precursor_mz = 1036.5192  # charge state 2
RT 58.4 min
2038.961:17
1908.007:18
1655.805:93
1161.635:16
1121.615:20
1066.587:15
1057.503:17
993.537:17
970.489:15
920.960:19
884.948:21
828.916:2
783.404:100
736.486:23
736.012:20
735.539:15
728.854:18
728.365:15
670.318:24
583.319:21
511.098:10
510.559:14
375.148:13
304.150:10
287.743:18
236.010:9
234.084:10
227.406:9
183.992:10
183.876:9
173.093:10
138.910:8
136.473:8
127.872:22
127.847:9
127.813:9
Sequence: AEPRSEIPLQEQNYLAVD [90%]
Chemical formula: C90H142N24O32
Theoretical neutral mass: 2071.0222 Da
Matched intensity: 43%
Bond coverage: 5 of 17
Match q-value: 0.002
Protein match: Protein NOXP20 (FAM114A1, Q8IWE2)
Location: 102-119
Precursor neutral mass: 2071.024 Da
Order not fixed by the main ion series: A1-E6, P8-L9, Q10-Y14, A16-D18
Marked peaks:
2038.961:17 "n/a"
1908.007:18 "n/a"
1655.805:93 "b14"
1161.635:16 "n/a"
1121.615:20 "n/a"
1066.587:15 "n/a"
1057.503:17 "n/a"
993.537:17 "b9"
970.489:15 "n/a"
920.960:19 "n/a"
884.948:21 "b15++"
828.916:2 "n/a"
783.404:100 "b7"
736.486:23 "n/a"
736.012:20 "n/a"
735.539:15 "n/a"
728.854:18 "n/a"
728.365:15 "n/a"
670.318:24 "b6"
583.319:21 "internal PRSEI"
511.098:10 "n/a"
510.559:14 "n/a"
375.148:13 "n/a"
304.150:10 "y3"
287.743:18 "n/a"
236.010:9 "n/a"
234.084:10 "n/a"
227.406:9 "n/a"
183.992:10 "n/a"
183.876:9 "n/a"
173.093:10 "a2"
138.910:8 "n/a"
136.473:8 "n/a"
127.872:22 "n/a"
127.847:9 "n/a"
127.813:9 "n/a"

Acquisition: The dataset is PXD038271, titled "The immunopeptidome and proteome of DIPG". The sample material stems from Homo sapiens. Immunopeptidomics of patient-derived diffuse intrinsic pontine glioma (DIPG) cell lines to find HLA class I-presented peptide targets for immunotherapy. Four HLA-A*02:01-positive cell lines were lysed and HLA complexes captured sequentially, first with the anti-HLA-A2 antibody BB7.2, then with the pan class I antibody W6/32, giving one run per antibody per line. Cell pellets lysed in IGEPAL buffer; serial immunoaffinity capture (BB7.2 then W6/32); acid elution, 5 kDa filter, C18 desalting, iRT spike; nanoLC-MS/MS on Q Exactive Plus, DDA, HCD. Conditions of this sample: strain: SU-DIPG38; material: cultured cells; health: diffuse intrinsic pontine glioma; medium: tumor stem medium; extract: HLA-A2 peptide pull-down (BB7.2); method: Q Exactive Plus, nanoLC-MS/MS DDA. Data were acquired on peptides that had not been treated with a protease.